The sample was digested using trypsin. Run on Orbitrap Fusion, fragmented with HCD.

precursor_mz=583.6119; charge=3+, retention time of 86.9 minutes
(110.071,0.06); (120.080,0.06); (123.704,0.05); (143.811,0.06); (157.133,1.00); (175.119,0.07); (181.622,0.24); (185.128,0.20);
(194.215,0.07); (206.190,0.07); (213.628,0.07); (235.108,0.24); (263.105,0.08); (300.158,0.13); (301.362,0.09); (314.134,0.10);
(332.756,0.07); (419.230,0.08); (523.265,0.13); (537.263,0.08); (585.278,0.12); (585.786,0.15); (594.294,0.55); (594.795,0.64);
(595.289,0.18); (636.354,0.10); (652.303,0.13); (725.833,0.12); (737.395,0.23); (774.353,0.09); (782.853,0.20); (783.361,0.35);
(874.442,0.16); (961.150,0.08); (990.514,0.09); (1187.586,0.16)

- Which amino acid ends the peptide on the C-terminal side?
  R (arginine).

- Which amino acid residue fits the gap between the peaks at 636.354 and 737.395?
  The gap equals 101.041 and corresponds to threonine (T), which has a residue mass of 101.048.

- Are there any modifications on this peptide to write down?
  No modification to report.

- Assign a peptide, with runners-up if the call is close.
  {"AIDFDPTDHTLFSNR": "99%"}

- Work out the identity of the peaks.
  110.071 is imm H, 120.080 is imm F, 157.133 is a2, 175.119 is y1, 185.128 is b2, 235.108 is internal FS, 300.158 is b3, 314.134 is internal DPT, 523.265 is y4, 537.263 is y9-17(2+), 585.278 is y10-18(2+), 585.786 is y10-17(2+), 594.294 is y10(2+), 594.795 is y10(2+) M+1, 636.354 is y5, 737.395 is y6, 774.353 is y13-17(2+), 782.853 is y13(2+), 783.361 is y13(2+) M+1, 874.442 is y7, 1187.586 is y10